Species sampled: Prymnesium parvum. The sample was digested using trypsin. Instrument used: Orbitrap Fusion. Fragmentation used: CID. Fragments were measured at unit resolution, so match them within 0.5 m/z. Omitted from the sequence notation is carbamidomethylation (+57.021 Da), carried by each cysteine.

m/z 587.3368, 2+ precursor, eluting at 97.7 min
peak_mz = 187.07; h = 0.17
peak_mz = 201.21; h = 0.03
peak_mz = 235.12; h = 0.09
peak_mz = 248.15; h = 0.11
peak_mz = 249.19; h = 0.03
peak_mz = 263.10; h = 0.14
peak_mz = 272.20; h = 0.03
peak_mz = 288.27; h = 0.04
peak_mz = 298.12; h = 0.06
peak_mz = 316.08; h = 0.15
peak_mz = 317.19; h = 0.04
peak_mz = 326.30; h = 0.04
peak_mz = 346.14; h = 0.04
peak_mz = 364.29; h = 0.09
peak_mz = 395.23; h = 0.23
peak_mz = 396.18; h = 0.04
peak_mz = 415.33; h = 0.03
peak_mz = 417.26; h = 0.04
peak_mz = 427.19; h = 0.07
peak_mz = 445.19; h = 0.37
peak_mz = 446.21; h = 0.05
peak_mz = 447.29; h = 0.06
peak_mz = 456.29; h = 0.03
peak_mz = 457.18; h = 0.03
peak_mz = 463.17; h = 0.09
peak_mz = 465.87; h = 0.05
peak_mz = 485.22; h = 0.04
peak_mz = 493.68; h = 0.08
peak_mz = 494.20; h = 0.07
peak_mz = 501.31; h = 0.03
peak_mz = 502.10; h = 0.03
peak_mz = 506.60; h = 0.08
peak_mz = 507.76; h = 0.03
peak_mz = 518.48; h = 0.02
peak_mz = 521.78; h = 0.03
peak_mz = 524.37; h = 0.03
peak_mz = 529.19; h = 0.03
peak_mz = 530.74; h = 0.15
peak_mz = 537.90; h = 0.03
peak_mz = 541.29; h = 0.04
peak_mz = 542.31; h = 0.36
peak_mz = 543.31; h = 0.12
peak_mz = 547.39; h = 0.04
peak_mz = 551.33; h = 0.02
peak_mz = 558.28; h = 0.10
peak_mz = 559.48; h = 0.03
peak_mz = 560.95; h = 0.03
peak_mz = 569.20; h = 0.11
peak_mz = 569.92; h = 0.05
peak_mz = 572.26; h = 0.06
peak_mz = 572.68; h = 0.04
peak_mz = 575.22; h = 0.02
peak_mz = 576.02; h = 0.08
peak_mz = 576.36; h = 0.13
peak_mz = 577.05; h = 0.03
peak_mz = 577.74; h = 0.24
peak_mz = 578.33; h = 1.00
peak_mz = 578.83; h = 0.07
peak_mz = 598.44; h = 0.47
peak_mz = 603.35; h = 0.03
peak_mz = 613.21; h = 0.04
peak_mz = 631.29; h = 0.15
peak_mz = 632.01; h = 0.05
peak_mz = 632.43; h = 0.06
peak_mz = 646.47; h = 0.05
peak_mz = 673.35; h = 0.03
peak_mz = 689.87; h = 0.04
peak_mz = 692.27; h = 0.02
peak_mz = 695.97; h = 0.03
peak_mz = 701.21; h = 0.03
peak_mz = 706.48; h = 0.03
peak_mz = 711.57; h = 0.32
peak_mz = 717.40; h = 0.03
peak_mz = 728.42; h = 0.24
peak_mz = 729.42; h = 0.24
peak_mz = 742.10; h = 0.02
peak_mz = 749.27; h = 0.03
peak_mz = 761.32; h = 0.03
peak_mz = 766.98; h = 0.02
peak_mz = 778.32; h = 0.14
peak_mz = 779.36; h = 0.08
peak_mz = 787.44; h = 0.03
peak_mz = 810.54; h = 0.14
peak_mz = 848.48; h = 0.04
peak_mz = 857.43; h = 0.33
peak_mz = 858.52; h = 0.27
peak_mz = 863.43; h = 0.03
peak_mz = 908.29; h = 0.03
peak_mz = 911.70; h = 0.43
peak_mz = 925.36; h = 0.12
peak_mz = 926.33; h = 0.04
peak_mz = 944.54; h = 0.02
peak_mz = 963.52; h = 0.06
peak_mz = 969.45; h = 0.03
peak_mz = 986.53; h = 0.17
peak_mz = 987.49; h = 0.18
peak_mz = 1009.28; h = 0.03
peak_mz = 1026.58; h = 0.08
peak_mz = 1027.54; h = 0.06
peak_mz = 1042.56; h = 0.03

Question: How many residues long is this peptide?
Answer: 10 residues in total.

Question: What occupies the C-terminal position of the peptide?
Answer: K, that is, lysine.

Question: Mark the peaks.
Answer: prec-H2O²⁺ at 578.33, y5 at 598.44, y8 at 911.70, b4-H2O at 445.19, y6 at 711.57, b2 at 263.10, y7 at 810.54, b5 at 576.36, b5-H2O at 558.28, b4 at 463.17, b3 at 364.29, a2 at 235.12, b4-H2O M+1 at 446.21, b3-H2O at 346.14, y4 at 501.31, b6 at 673.35

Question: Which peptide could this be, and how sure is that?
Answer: MMTVIPLLQK (99%)